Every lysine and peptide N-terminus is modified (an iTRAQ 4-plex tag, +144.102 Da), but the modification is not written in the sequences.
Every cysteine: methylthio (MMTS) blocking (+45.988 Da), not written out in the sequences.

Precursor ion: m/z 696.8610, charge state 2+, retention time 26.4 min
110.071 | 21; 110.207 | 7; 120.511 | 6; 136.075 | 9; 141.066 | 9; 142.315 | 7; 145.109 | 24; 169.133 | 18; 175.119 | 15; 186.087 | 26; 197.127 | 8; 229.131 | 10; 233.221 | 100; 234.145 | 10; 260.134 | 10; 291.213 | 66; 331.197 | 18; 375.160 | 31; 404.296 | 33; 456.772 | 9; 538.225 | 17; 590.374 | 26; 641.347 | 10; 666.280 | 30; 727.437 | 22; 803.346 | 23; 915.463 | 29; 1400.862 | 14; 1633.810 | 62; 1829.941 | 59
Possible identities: {"DDYQHWIK": 0.99}
Calculated mass: 1391.7077 Da
Backbone bonds with an ion: 7 of 7
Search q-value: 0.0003
Observed mass: 1391.707 Da
Order not shown by the fragments: none
Peak labels:
110.071  H immonium
136.075  Y immonium
145.109  tag ion
260.134  b1
291.213  y1
375.160  b2
404.296  y2
538.225  b3
590.374  y3
666.280  b4
727.437  y4
803.346  b5

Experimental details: Organisms in this study: Triticum aestivum and Triticum turgidum subsp. durum. Amylase/trypsin inhibitors (ATIs) were silenced in common wheat (Bobwhite, by RNAi) and durum wheat (Svevo, by CRISPR-Cas9 editing), and controls and silenced lines were compared by several LC-MS/MS quantitation approaches. In this iTRAQ dataset each durum or common wheat repetition combined the control cultivar (two channels) and one silenced line (two channels) in a 4-plex, fractionated into 12 high-pH fractions. The sample: material: wholemeal flour (grain); extract: total extractable protein (50% 1-propanol, Tris-HCl, DTT), tryptic peptides; itraq mix: control cultivar (114, 116) and ATI-silenced line (115, 117). Protease: trypsin. Instrument = Q Exactive HF.